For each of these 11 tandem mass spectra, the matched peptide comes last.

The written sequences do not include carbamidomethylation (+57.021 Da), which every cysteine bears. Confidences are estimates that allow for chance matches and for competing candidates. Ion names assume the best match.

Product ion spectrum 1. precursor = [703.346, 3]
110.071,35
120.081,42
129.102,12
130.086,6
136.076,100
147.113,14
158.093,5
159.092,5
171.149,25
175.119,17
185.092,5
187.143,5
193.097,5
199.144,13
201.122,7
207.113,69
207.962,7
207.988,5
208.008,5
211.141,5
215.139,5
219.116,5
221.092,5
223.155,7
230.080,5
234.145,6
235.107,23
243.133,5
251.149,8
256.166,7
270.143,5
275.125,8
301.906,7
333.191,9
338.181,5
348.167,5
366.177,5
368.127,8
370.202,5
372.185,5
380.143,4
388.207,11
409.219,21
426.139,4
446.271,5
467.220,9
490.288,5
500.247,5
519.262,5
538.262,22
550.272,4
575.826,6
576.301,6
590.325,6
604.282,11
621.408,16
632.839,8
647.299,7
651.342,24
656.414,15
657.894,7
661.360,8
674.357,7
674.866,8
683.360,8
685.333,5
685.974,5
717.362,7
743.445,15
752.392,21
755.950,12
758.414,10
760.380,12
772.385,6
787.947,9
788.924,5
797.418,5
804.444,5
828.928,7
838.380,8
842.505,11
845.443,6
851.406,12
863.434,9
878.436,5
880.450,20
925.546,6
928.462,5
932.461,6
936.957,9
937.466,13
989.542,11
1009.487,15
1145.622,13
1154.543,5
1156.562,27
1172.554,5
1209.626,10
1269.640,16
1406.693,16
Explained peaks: {"110.071": "imm(H)", "120.081": "imm(F)", "136.076": "imm(Y)", "158.093": "y1-NH3", "175.119": "y1", "187.143": "int. TL-CO", "207.113": "a2", "215.139": "int. TL", "223.155": "int. IH-CO", "235.107": "b2", "243.133": "int. LE", "251.149": "int. IH", "275.125": "int. HH", "338.181": "y2", "366.177": "int. DIH", "380.143": "int. YTD", "388.207": "int. IHH", "409.219": "y3", "467.220": "int. TDIH", "538.262": "y4", "651.342": "y5", "752.392": "y6", "772.385": "y12(2+)", "828.928": "y13(2+)", "838.380": "b7", "863.434": "y7-NH3", "880.450": "y7", "928.462": "y15-NH3(2+)", "936.957": "y15(2+)", "937.466": "y15(2+) 13C", "1009.487": "y8", "1156.562": "y9", "1269.640": "y10", "1406.693": "y11"}
Proposed sequence: AYTDIHHIFEQTLEAYR selected as M+1
Posterior probability: 99%
Modified residues: none
Measured neutral mass: 2107.016 Da (M+1 peak)

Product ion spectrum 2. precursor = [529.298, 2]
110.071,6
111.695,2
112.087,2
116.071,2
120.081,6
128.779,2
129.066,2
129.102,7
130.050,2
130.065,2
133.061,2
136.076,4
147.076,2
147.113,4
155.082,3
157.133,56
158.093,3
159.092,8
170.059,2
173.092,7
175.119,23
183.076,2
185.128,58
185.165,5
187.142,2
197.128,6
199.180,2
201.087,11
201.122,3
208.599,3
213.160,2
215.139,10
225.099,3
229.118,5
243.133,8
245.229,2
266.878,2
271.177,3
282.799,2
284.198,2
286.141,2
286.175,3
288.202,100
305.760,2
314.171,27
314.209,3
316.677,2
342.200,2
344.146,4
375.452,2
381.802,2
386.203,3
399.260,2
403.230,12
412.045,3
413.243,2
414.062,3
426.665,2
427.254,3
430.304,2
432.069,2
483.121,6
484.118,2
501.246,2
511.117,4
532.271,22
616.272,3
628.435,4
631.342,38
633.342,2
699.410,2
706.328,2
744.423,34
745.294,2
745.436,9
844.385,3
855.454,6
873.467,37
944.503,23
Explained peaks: {"112.087": "imm(R-NH3)", "157.133": "a2", "158.093": "y1-NH3", "173.092": "int. AE-CO", "175.119": "y1", "183.076": "int. AE-H2O", "185.128": "b2", "185.165": "int. LV-CO", "201.087": "int. AE", "201.122": "int. VE-CO", "213.160": "int. LV", "215.139": "int. EL-CO", "229.118": "int. VE", "243.133": "int. EL", "271.177": "y2-NH3", "286.175": "a3", "288.202": "y2", "314.171": "b3", "342.200": "int. ELV", "344.146": "int. VED", "386.203": "y3-NH3", "399.260": "a4", "403.230": "y3", "427.254": "b4", "532.271": "y4", "631.342": "y5", "744.423": "y6", "855.454": "y7-H2O", "873.467": "y7", "944.503": "y8"}
Proposed sequence: LAELVEDIR
Posterior probability: 99%
Modified residues: none
Measured neutral mass: 1056.581 Da

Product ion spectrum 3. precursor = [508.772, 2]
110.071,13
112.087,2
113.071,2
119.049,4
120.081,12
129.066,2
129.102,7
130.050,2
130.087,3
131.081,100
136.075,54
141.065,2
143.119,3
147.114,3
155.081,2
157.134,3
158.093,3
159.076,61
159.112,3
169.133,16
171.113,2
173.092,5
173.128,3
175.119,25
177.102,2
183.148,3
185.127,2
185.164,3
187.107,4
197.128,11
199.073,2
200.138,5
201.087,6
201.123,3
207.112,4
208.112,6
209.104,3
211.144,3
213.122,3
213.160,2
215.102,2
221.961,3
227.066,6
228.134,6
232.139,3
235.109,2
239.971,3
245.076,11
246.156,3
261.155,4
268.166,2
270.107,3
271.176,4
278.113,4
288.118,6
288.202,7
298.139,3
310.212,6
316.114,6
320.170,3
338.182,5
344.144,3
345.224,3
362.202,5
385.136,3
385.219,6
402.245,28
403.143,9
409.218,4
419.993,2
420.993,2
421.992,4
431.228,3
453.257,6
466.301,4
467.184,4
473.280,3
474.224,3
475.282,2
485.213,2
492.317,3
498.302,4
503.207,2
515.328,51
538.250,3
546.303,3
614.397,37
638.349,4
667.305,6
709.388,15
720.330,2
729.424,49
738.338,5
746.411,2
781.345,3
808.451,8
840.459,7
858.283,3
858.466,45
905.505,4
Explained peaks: {"112.087": "imm(R-NH3)", "131.081": "a2", "141.065": "b2-H2O", "158.093": "y1-NH3", "159.076": "b2", "173.092": "int. AE-CO", "175.119": "y1", "185.164": "int. VI-CO", "187.107": "int. DV-CO", "200.138": "int. IN-CO", "201.087": "int. AE", "213.160": "int. VI", "215.102": "int. DV", "227.066": "int. ED-H2O", "228.134": "int. IN", "245.076": "int. ED", "270.107": "b3-H2O", "271.176": "y2-NH3", "288.118": "b3", "288.202": "y2", "316.114": "int. AED", "344.144": "int. EDV", "385.136": "b4-H2O", "385.219": "y3-NH3", "402.245": "y3", "403.143": "b4", "498.302": "y4-NH3", "515.328": "y4", "614.397": "y5", "729.424": "y6", "840.459": "y7-H2O", "858.466": "y7"}
Proposed sequence: SAEDVINLR
Posterior probability: 99%
Modified residues: none
Measured neutral mass: 1015.529 Da

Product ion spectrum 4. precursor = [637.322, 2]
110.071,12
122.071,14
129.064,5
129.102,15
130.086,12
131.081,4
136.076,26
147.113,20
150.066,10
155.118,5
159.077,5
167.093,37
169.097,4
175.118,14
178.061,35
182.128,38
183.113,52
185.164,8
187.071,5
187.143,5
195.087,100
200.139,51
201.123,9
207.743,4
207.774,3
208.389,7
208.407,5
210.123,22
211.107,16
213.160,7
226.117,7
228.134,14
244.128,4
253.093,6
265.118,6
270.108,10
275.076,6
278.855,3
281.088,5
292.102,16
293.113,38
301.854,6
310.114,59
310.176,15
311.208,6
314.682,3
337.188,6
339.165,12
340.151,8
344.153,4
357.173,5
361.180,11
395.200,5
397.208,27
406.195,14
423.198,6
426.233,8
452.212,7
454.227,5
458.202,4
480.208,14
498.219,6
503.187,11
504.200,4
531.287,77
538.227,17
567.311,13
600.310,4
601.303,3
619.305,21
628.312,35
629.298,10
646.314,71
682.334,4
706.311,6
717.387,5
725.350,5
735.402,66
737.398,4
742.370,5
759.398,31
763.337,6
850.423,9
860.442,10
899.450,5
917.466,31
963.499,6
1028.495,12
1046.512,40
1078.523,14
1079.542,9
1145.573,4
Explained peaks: {"175.118": "y1", "200.139": "a2", "210.123": "b2-H2O", "211.107": "b2-NH3", "228.134": "b2", "339.165": "b3-H2O", "340.151": "b3-NH3", "344.153": "y3-NH3", "357.173": "b3", "361.180": "y3", "498.219": "b5-NH3", "531.287": "y5", "628.312": "parent-H2O(2+)", "646.314": "y6", "725.350": "b7-H2O", "742.370": "y7-NH3", "759.398": "y7", "860.442": "y8", "899.450": "y9-H2O", "917.466": "y9", "1028.495": "y10-H2O", "1046.512": "y10", "1145.573": "y11"}
Proposed sequence: QVEGTLN[Deamidated]GIGER
Posterior probability: 99%
Modified residues: deamidation on N7
Measured neutral mass: 1272.629 Da

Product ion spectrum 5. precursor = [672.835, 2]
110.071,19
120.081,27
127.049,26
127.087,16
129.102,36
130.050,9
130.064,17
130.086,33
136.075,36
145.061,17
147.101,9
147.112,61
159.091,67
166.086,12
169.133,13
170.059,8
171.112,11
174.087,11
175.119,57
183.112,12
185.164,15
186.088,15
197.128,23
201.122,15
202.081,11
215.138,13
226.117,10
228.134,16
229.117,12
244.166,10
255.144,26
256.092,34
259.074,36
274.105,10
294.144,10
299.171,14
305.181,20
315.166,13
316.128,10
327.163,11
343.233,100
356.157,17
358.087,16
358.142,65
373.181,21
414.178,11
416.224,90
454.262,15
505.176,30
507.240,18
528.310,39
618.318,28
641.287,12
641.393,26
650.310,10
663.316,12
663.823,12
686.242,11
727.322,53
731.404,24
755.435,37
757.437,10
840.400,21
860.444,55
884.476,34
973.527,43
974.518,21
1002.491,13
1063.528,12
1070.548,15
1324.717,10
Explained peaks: {"127.049": "b2-H2O", "129.102": "y1-H2O", "130.086": "y1-NH3", "145.061": "b2", "147.112": "y1", "159.091": "imm(W)", "256.092": "b3-H2O", "274.105": "b3", "299.171": "int. LGQ", "343.233": "y3", "454.262": "y4-NH3", "528.310": "y5", "641.393": "y6", "663.316": "parent-H2O(2+)", "663.823": "parent-NH3(2+)", "686.242": "b6-NH3", "755.435": "y7", "884.476": "y8", "1070.548": "y9"}
Proposed sequence: GSEWENLGQPVK selected as M+1
Posterior probability: 99%
Modified residues: none
Measured neutral mass: 1343.655 Da (M+1 peak)

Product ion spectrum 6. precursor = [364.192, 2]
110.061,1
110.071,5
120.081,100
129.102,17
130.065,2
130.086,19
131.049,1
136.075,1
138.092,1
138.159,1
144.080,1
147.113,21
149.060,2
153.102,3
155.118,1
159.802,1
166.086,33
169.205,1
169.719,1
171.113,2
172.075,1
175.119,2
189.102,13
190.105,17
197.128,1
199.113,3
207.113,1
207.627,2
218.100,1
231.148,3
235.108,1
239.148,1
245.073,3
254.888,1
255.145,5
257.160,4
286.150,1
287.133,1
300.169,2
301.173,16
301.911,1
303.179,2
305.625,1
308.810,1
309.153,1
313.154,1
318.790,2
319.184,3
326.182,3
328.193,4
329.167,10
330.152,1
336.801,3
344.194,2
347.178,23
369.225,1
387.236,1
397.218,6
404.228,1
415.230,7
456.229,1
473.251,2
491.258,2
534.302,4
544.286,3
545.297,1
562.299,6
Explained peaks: {"120.081": "imm(F)", "166.086": "y1", "199.113": "b5-H2O(2+)", "207.113": "int. SF-CO", "235.108": "int. SF", "239.148": "b3-H2O", "257.160": "b3", "287.133": "int. GAAS", "313.154": "y2", "328.193": "b4", "387.236": "a5", "397.218": "b5-H2O", "415.230": "b5", "534.302": "a6", "544.286": "b6-H2O", "562.299": "b6"}
Proposed sequence: KGAASFF
Posterior probability: 90%
Modified residues: none
Measured neutral mass: 726.369 Da

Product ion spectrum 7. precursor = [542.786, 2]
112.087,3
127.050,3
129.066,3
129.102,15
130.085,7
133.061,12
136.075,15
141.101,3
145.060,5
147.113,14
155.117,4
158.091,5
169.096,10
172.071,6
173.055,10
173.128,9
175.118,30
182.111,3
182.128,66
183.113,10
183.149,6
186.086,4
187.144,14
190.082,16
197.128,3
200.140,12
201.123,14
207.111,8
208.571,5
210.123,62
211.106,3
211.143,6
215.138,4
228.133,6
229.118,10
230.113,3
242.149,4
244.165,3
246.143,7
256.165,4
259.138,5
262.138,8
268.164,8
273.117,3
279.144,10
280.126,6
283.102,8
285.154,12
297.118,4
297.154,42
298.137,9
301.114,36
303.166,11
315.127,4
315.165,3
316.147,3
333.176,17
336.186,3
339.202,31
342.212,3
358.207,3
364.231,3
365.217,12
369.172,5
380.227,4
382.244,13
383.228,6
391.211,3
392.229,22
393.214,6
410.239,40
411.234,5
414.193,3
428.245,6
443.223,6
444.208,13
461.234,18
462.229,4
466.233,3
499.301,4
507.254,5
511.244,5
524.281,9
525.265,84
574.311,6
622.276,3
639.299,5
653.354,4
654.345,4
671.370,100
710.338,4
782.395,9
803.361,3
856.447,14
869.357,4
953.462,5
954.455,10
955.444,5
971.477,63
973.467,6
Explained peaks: {"129.102": "y1-H2O", "130.085": "y1-NH3", "147.113": "y1", "201.123": "a2", "211.106": "b2-H2O", "229.118": "b2", "262.138": "y2", "301.114": "int. N[Deamidated]GQ", "315.127": "int. QAD", "315.165": "y3-H2O", "316.147": "y3-NH3", "333.176": "y3", "336.186": "y6(2+)", "339.202": "int. QPL", "391.211": "y7-H2O(2+)", "410.239": "int. PLQA", "414.193": "b4", "443.223": "y4-H2O", "444.208": "y4-NH3", "461.234": "y4", "511.244": "b5", "525.265": "int. PLQAD", "574.311": "y5", "653.354": "y6-H2O", "654.345": "y6-NH3", "671.370": "y6", "782.395": "y7-NH3", "856.447": "y8", "953.462": "y9-H2O", "954.455": "y9-NH3", "971.477": "y9"}
Proposed sequence: IN[Deamidated]GQPLQADK
Posterior probability: 99%
Modified residues: deamidation on N2
Measured neutral mass: 1083.557 Da

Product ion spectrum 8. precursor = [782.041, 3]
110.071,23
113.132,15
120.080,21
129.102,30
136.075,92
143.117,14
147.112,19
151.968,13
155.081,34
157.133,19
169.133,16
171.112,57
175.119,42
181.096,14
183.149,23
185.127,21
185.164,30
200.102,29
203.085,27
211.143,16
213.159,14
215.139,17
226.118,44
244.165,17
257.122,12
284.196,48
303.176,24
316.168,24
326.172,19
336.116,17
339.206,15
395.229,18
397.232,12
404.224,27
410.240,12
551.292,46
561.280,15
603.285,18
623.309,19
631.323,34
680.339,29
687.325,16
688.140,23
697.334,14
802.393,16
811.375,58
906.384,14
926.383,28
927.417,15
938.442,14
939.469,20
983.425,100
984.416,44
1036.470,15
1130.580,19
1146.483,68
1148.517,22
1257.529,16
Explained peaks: {"120.080": "imm(F)", "136.075": "imm(Y)", "143.117": "a2", "155.081": "int. GP", "157.133": "int. AI-CO", "171.112": "b2", "175.119": "y1", "185.127": "int. AI", "185.164": "int. IV-CO", "200.102": "int. AQ", "213.159": "int. IV", "284.196": "b3", "303.176": "y3", "336.116": "int. YGD", "404.224": "y4", "551.292": "y5", "680.339": "y6", "811.375": "y7", "983.425": "y9", "1146.483": "y10"}
Proposed sequence: VAIVGAM[Oxidation]SGPVAQYGDMEFTGAR selected as M+1
Posterior probability: 85%
Alternative assignments: anything else, probability 15%
Modified residues: oxidation on M7
Measured neutral mass: 2343.101 Da (M+1 peak)

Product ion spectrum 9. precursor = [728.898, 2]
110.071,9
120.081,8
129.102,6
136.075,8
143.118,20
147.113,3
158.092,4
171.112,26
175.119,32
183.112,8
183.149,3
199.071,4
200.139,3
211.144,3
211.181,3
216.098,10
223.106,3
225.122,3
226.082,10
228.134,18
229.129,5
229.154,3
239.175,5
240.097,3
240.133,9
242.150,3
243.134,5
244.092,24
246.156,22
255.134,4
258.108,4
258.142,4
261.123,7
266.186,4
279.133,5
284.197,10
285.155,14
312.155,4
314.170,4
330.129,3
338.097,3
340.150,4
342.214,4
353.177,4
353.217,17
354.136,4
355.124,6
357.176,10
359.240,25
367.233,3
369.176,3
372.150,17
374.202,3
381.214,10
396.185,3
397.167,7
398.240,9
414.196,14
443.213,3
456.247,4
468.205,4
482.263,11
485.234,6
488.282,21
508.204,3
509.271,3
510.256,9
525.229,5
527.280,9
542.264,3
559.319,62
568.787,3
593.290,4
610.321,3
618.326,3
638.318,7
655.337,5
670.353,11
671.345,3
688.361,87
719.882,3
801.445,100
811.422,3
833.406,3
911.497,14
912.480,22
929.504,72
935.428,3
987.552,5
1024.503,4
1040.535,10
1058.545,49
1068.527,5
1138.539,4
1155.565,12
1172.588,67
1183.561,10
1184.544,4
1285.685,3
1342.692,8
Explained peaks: {"143.118": "a2", "158.092": "y1-NH3", "171.112": "b2", "175.119": "y1", "200.139": "int. IN-CO", "216.098": "int. NE-CO", "225.122": "int. LE-H2O", "226.082": "int. NE-H2O", "228.134": "int. IN", "229.129": "y2-NH3", "240.097": "int. EQ-H2O", "242.150": "int. QL", "243.134": "int. LE", "244.092": "int. NE", "246.156": "y2", "258.108": "int. EQ", "266.186": "b3-H2O", "284.197": "b3", "285.155": "int. GIN", "314.170": "int. LEA", "330.129": "int. EAE", "342.214": "y3-NH3", "357.176": "int. INE", "359.240": "y3", "372.150": "int. NEQ", "381.214": "b4-NH3", "398.240": "b4", "414.196": "int. GINE", "443.213": "int. LEAE", "456.247": "y8-H2O(2+)", "485.234": "int. INEQ", "488.282": "y4", "509.271": "b5-H2O", "510.256": "b5-NH3", "527.280": "b5", "559.319": "y5", "638.318": "b6-NH3", "655.337": "b6", "670.353": "y6-H2O", "688.361": "y6", "719.882": "parent-NH3(2+)", "801.445": "y7", "911.497": "y8-H2O", "912.480": "y8-NH3", "929.504": "y8", "1040.535": "y9-H2O", "1058.545": "y9", "1155.565": "y10-NH3", "1172.588": "y10", "1285.685": "y11", "1342.692": "y12"}
Proposed sequence: LGINEQLEAEIAR selected as M+1
Posterior probability: 99%
Modified residues: none
Measured neutral mass: 1455.781 Da (M+1 peak)

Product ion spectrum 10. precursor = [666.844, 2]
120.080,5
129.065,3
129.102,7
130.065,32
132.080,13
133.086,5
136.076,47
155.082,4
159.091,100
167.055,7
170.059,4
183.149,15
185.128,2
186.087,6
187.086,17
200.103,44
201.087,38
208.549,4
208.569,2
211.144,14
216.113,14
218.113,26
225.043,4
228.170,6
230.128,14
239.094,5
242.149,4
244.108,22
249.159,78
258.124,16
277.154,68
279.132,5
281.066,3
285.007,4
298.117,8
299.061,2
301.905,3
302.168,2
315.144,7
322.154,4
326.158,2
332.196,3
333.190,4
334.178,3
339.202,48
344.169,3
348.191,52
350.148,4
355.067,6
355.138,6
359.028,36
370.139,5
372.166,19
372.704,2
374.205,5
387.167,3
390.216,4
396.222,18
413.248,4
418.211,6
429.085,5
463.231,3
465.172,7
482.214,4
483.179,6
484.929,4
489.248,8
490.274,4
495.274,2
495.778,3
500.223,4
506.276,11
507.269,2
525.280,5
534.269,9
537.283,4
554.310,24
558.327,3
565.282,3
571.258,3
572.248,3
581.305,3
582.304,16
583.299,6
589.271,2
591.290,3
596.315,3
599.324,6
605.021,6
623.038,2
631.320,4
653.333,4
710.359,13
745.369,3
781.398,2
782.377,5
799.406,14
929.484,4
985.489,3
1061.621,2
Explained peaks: {"136.076": "imm(Y)", "159.091": "imm(W)", "183.149": "int. PL-CO", "185.128": "int. IA", "186.087": "int. QG", "200.103": "y2-H2O", "201.087": "y2-NH3", "211.144": "int. PL", "216.113": "int. GW-CO", "218.113": "y2", "230.128": "int. AW-CO", "242.149": "int. LQ", "244.108": "int. GW", "249.159": "a2", "258.124": "int. AW", "277.154": "b2", "315.144": "int. WQ", "339.202": "int. PLQ", "348.191": "b3", "372.166": "int. QGW", "387.167": "y3-NH3", "396.222": "int. PLQG", "500.223": "int. QGWQ", "506.276": "a4", "525.280": "int. WPLQ", "534.269": "b4", "572.248": "y5-NH3", "582.304": "int. PLQGW", "589.271": "y5", "631.320": "b5", "710.359": "int. PLQGWQ", "782.377": "y7-NH3", "799.406": "y7", "929.484": "b8", "985.489": "y8"}
Proposed sequence: YIAWPLQGWQA
Posterior probability: 99%
Modified residues: none
Protein match: Glutathione S-transferase class-mu 26 kDa isozyme (P08515)
Protein positions: 198-208
Measured neutral mass: 1331.673 Da

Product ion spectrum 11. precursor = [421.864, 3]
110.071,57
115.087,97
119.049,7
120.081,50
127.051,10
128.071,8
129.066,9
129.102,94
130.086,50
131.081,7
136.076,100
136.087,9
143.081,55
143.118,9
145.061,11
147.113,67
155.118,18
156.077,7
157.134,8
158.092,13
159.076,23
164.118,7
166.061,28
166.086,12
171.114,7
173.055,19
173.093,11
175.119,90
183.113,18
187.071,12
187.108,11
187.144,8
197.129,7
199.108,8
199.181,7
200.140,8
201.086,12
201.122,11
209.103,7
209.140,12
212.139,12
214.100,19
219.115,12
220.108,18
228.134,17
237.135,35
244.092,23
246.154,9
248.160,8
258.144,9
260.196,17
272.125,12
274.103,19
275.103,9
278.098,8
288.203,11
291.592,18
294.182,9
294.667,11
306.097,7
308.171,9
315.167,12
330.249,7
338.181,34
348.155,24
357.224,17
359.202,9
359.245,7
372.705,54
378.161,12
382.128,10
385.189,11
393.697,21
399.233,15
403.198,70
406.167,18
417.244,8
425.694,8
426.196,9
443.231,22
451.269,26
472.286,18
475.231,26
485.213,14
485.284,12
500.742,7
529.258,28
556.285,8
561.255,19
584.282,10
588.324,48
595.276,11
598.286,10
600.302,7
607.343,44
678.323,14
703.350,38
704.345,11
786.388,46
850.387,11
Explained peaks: {"110.071": "imm(H)", "115.087": "a2", "136.076": "imm(Y)", "143.081": "b2", "158.092": "y1-NH3", "175.119": "y1", "244.092": "int. AGD", "272.125": "int. GDV", "294.667": "y4(2+)", "338.181": "y2", "393.697": "y6-CH4SO(2+)", "425.694": "y6(2+)", "443.231": "y7-CH4SO(2+)", "451.269": "y3", "475.231": "y7(2+)", "529.258": "y9-CH4SO(2+)", "561.255": "y9(2+)", "588.324": "y4", "703.350": "y5", "786.388": "y6-CH4SO", "850.387": "y6"}
Proposed sequence: AAGDVM[Oxidation]DHIYR
Posterior probability: 99%
Modified residues: oxidation on M6
Measured neutral mass: 1262.570 Da

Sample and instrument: Protease used: trypsin. Data were collected with HCD fragmentation on Q Exactive.